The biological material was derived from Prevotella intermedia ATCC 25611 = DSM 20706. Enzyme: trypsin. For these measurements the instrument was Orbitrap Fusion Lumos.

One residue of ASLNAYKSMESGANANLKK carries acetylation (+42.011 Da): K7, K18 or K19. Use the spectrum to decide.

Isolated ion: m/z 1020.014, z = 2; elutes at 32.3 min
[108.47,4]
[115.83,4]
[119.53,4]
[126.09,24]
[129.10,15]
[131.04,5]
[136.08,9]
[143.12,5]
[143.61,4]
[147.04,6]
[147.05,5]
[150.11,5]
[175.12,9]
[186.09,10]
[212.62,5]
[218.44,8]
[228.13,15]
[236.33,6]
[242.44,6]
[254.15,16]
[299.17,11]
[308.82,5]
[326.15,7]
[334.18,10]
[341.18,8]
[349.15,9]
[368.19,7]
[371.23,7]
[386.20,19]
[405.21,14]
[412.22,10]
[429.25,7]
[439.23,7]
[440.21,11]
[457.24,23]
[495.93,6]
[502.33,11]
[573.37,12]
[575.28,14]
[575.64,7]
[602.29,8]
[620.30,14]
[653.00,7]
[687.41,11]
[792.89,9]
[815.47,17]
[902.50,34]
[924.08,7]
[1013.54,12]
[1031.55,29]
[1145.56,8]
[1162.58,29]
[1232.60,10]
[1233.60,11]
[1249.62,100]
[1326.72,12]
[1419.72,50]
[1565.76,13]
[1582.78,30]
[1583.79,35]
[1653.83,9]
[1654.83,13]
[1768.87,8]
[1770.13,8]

The modified residue is K7: ASLNAYK[+42.0106]SMESGANANLKK. For y9 at 902.50, y11 at 1162.58 and y12 at 1249.62, K7 gives a match and placement on K18 gives none. The assignment to K7 agrees with y9 at 902.50, y11 at 1162.58 and y12 at 1249.62, while the assignment to K19 does not.

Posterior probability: 0.90
Marked peaks:
y4	502.33
y5	573.37
y6	687.41
y8	815.47
y9	902.50
y10	1031.55
y11	1162.58
y12	1249.62
y13	1419.72
y14	1582.78
y15	1653.83
b4	386.20
b5	457.24
b6	620.30
y1-H2O	129.10
y10-H2O	1013.54
y11-NH3	1145.56
y12-NH3	1232.60
y14-NH3	1565.76
b3-H2O	254.15
b4-H2O	368.19
b5-H2O	439.23
b5-NH3	440.21
b6-H2O	602.29
a5	429.25
internal NA	186.09
internal LN	228.13
internal LNA	299.17
internal YK[+42.0106]	334.18
internal NAY	349.15
internal AYK[+42.0106]	405.21
immonium K(ac)-NH3	126.09
immonium Y	136.08
immonium K(ac)	143.12
y12-NH3 isotope	1233.60
y14 isotope	1583.79
y15 isotope	1654.83